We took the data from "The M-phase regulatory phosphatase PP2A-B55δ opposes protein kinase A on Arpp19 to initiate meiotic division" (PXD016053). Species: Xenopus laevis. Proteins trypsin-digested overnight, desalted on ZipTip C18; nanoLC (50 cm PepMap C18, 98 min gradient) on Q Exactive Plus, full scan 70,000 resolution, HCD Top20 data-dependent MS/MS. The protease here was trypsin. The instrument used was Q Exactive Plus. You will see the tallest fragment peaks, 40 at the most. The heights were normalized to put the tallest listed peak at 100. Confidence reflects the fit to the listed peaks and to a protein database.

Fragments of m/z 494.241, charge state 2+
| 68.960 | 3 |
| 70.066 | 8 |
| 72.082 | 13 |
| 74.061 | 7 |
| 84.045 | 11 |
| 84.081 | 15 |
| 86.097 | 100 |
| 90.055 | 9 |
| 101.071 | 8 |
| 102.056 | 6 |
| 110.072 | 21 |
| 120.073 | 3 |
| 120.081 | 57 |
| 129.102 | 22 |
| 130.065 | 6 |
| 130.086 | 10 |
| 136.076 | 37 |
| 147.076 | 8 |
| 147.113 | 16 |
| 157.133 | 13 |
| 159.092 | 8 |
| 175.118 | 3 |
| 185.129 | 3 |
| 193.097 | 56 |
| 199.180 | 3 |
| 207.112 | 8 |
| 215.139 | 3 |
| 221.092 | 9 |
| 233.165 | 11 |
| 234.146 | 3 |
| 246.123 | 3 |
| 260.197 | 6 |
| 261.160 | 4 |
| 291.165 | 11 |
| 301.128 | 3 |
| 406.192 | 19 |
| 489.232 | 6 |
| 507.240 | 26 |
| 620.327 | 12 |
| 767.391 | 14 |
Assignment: GYFLTN[+0.9840]GSK (confident)
Modifications: deamidation on N6
Chemical formula: C45H66N10O15
Monoisotopic mass: 986.4709 Da
Matched intensity: 75%
Bonds covered: 7 of 8
Protein: tRNA-splicing endonuclease subunit Sen34 (tsen34.L, A0A8J0TCF6)
Precursor neutral mass: 986.467 Da
What each peak is: 86.097 = L/I immonium | 120.081 = F immonium | 193.097 = a2 | 136.076 = Y immonium | 507.240 = y5 | 129.102 = y1-18 | 406.192 = y4 | 147.113 = y1 | 84.081 = K-17 immonium | 767.391 = y7 | 620.327 = y6 | 233.165 = int. FL-28 | 291.165 = y3 | 130.086 = y1-17 | 221.092 = b2 | 74.061 = T immonium | 489.232 = y5-18 | 261.160 = int. FL | 215.139 = int. LT | 234.146 = y2